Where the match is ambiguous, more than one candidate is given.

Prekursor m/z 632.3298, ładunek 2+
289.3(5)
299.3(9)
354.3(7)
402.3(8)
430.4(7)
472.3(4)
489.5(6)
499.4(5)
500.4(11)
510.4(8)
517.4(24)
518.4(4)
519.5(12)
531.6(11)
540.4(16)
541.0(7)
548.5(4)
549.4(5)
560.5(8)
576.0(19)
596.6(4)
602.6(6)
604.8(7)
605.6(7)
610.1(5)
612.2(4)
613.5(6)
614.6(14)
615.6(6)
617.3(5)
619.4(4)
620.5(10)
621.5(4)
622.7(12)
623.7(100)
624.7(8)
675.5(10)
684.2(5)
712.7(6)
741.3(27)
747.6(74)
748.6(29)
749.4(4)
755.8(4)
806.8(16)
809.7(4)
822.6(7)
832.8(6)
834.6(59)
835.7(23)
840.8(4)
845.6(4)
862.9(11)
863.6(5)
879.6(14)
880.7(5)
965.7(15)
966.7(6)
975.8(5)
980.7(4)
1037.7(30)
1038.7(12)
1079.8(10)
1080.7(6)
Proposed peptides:
1. ALNMSPTFLNR	0.99
Formula: C55H90N16O16S
Mass error: +0.7 ppm
Explained intensity: 58%
Bonds covered: 7 of 10
Precursor neutral mass: 1262.645 Da
Residues the ladder does not order: A1-L2, F8-L9, N10-R11
Ion assignments:
289.3(5) (y(2))
299.3(9) (b(3))
354.3(7) (n/a)
402.3(8) (n/a)
430.4(7) (b(4))
472.3(4) (n/a)
489.5(6) (a(5))
499.4(5) (b(5)-H2O)
500.4(11) (b(5)-NH3)
510.4(8) (n/a)
517.4(24) (b(5))
518.4(4) (b(5) iso1)
519.5(12) (n/a)
531.6(11) (y(4)-H2O or y(9)-H2O^2)
540.4(16) (y(9)^2)
541.0(7) (n/a)
548.5(4) (n/a)
549.4(5) (y(4))
560.5(8) (n/a)
576.0(19) (n/a)
596.6(4) (b(6)-H2O)
602.6(6) (n/a)
604.8(7) (n/a)
605.6(7) (n/a)
610.1(5) (n/a)
612.2(4) (n/a)
613.5(6) (n/a)
614.6(14) (b(6))
615.6(6) (b(6) iso1)
617.3(5) (n/a)
619.4(4) (n/a)
620.5(10) (n/a)
621.5(4) (n/a)
622.7(12) (n/a)
623.7(100) (parent-H2O^2)
624.7(8) (n/a)
675.5(10) (n/a)
684.2(5) (n/a)
712.7(6) (n/a)
741.3(27) (n/a)
747.6(74) (y(6))
748.6(29) (y(6) iso1)
749.4(4) (n/a)
755.8(4) (n/a)
806.8(16) (n/a)
809.7(4) (n/a)
822.6(7) (n/a)
832.8(6) (n/a)
834.6(59) (y(7))
835.7(23) (y(7) iso1)
840.8(4) (n/a)
845.6(4) (b(8)-NH3)
862.9(11) (n/a)
863.6(5) (n/a)
879.6(14) (n/a)
880.7(5) (n/a)
965.7(15) (y(8))
966.7(6) (y(8) iso1)
975.8(5) (b(9))
980.7(4) (n/a)
1037.7(30) (n/a)
1038.7(12) (n/a)
1079.8(10) (y(9))
1080.7(6) (y(9) iso1)

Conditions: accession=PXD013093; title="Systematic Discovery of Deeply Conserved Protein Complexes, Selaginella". Origin (species): Selaginella moellendorffii. Experimental condition: run type: fraction series; material: green tissue; extract: native protein extract, size exclusion chromatography; fraction: SEC fraction 20. The protease used was trypsin. These spectra were measured on Orbitrap Fusion Lumos. Fragment tolerance: 0.5 m/z.